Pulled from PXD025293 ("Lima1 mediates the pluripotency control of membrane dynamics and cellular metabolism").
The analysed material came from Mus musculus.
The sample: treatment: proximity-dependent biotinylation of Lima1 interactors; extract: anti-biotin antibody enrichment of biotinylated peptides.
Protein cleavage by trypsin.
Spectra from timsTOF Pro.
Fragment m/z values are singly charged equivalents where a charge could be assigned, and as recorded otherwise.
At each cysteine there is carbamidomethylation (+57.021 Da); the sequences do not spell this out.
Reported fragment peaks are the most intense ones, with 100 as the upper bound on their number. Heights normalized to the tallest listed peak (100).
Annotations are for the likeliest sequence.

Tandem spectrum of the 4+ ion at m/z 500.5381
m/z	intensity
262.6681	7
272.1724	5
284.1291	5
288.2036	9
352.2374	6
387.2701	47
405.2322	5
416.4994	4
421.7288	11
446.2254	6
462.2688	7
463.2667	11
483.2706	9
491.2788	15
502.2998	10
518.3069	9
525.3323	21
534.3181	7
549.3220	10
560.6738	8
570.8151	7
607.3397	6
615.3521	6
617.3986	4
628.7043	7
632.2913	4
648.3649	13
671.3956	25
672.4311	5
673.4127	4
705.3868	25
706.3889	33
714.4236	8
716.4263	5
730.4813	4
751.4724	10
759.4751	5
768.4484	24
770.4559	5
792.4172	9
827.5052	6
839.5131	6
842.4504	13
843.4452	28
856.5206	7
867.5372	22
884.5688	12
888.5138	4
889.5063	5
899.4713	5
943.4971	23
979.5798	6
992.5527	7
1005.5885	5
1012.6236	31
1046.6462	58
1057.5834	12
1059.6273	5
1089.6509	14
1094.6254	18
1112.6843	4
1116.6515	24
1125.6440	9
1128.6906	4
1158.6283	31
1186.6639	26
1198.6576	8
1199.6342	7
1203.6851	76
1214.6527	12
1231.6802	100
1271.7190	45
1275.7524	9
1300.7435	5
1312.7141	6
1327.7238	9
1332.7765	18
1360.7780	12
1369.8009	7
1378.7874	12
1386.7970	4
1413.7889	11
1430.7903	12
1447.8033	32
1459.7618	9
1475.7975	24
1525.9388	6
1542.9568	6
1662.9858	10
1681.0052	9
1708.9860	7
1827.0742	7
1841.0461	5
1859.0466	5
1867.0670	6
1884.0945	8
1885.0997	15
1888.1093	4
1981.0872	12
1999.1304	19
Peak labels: y4++ at 262.6681 | y2+ at 288.2036 | y3+ at 387.2701 | b8++ at 491.2788 | y13+++ at 560.6738 | b10-H2O++ at 607.3397 | y15+++ at 628.7043 | y5+ at 671.3956 | y6+ at 768.4484 | b9+ at 1094.6254 | a10+ at 1203.6851 | b10-NH3+ at 1214.6527 | b10+ at 1231.6802 | a12+ at 1447.8033 | b12+ at 1475.7975 | y12-NH3+ at 1525.9388 | y12+ at 1542.9568 | y13-NH3+ at 1662.9858 | y14+ at 1827.0742 | y15-NH3+ at 1867.0670 | y15+ at 1884.0945 | y15+ isotope at 1885.0997 | precursor+ at 1999.1304
Candidates: {"DGFHIRVRLHPFHVIR": "firm"}
Theoretical neutral mass: 1998.1177 Da
Error: +2.8 ppm
Matched intensity: 36%
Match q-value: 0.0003